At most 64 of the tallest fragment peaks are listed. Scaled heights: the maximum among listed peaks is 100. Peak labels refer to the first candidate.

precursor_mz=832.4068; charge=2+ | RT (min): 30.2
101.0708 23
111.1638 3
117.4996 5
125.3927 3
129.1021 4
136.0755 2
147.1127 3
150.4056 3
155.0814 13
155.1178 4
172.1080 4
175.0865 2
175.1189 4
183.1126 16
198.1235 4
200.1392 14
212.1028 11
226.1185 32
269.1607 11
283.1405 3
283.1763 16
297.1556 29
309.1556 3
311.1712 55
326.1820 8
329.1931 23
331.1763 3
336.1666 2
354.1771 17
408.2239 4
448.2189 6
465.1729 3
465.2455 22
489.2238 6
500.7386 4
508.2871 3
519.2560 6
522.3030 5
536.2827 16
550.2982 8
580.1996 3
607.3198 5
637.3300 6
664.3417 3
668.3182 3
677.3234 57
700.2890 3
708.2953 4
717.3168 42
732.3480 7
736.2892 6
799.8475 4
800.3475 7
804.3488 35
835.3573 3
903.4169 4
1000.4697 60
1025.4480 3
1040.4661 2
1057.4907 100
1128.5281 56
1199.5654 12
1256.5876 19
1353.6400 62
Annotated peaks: 175.1189 (y1 +R); 329.1931 (y3 +PG); 489.2238 (y4 +C(cam)); 717.3168 (y6 +PM); 804.3488 (y7 +S); 903.4169 (y8 +V); 1000.4697 (y9 +P); 500.7386 (y9(2+)); 1057.4907 (y10 +G); 1128.5281 (y11 +A); 1199.5654 (y12 +A); 1256.5876 (y13 +G); 1353.6400 (y14 +P); 677.3234 (y14(2+)); 183.1126 (b2 +(+26)-VG); 311.1712 (b3 +Q); 408.2239 (b4 +P); 465.2455 (b5 +G); 536.2827 (b6 +A); 607.3198 (b7 +A); 664.3417 (b8 +G); 700.2890 (y6-NH3); 1040.4661 (y10-NH3); 668.3182 (y14-H2O(2+)); 732.3480 (y15-H2O(2+)); 448.2189 (b5-NH3); 519.2560 (b6-NH3); 155.1178 (a2); 283.1763 (a3); 508.2871 (a6); 155.0814 (internal PG); 198.1235 (internal QP-CO); 226.1185 (internal QP); 283.1405 (internal GQP); 297.1556 (internal PGAA); 354.1771 (internal QPGA); 101.0708 (immonium Q)
Candidates, best first:
1. (+26)-VGQPGAAGPVSPMC(cam)PGR (85%)
Calculated mass: 1662.7970 Da | Precursor mass error: +1.2 ppm | Intensity explained: 85% | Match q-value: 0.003 | Source protein: Alpha-2-HS-glycoprotein (Ahsg, P29699) | Location: 323-339 | Protein's organism: Mus musculus | Order taken from the database: V1-G2, P12-M13, P15-G16

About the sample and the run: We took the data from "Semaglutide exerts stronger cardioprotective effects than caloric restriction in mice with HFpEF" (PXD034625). Sample: Mus musculus. Sample conditions: material: blood plasma. The protease used was trypsin. MS/MS fragmentation: HCD.